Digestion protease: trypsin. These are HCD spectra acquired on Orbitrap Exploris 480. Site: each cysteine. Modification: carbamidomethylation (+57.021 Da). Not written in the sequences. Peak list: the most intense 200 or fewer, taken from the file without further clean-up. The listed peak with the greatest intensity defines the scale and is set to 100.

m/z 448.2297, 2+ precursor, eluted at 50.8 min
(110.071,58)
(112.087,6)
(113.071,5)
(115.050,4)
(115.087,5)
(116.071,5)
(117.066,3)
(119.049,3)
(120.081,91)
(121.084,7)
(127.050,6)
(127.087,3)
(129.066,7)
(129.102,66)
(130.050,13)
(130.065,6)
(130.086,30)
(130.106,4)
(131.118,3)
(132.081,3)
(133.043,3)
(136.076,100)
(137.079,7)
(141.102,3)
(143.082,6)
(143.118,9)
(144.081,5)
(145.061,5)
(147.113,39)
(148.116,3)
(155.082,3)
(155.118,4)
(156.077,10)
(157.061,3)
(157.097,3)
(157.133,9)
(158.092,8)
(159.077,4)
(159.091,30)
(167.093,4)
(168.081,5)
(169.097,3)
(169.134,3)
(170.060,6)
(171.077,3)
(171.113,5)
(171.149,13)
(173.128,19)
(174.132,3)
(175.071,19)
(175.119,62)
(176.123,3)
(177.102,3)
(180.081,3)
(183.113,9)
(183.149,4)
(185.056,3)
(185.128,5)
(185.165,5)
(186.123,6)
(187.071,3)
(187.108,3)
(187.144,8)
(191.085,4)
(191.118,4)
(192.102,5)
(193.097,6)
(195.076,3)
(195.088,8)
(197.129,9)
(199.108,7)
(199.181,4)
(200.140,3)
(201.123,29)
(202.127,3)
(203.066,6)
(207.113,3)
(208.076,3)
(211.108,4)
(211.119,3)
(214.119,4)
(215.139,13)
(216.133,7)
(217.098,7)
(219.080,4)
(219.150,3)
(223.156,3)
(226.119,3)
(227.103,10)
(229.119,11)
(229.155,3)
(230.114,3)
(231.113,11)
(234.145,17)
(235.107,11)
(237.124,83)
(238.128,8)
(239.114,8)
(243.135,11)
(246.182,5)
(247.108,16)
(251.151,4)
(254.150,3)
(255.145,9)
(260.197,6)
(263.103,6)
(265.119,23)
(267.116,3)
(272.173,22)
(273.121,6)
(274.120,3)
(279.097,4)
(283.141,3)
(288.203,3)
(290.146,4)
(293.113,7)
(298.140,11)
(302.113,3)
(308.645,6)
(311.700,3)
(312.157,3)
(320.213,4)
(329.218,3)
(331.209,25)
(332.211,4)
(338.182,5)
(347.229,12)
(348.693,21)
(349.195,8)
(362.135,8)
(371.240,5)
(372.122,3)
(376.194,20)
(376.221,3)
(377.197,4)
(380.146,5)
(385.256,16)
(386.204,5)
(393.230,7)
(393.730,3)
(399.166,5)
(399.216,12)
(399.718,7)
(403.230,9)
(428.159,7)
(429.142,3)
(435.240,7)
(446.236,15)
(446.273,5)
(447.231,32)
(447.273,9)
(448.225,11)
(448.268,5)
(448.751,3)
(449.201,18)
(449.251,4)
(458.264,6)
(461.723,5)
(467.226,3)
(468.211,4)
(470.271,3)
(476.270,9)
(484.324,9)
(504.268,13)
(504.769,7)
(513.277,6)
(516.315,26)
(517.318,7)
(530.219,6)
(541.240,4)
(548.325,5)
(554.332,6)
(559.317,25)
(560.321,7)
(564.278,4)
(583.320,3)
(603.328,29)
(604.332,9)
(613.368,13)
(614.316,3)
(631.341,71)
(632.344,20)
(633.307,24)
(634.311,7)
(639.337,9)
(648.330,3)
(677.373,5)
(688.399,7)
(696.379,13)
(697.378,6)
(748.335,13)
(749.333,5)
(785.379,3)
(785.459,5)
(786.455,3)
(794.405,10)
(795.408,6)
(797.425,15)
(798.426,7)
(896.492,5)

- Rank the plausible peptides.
  - TYDLIDR [0.98]

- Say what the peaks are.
  175.12	y1
290.15	y2
403.23	y3
516.32	y4
631.34	y5
794.41	y6
265.12	b2
380.15	b3
158.09	y1-NH3
273.12	y2-NH3
386.20	y3-NH3
614.32	y5-NH3
247.11	b2-H2O
362.14	b3-H2O
237.12	a2
112.09	Imm-R-NH3
136.08	Imm-Y
137.08	Imm-Y iso1
176.12	y1 iso1
238.13	a2 iso1
517.32	y4 iso1
632.34	y5 iso1
795.41	y6 iso1

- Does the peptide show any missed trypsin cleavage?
  It has none.

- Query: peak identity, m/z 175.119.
  The ion observed at m/z 175.119 is y1. It represents the last residue (R), charge 1+.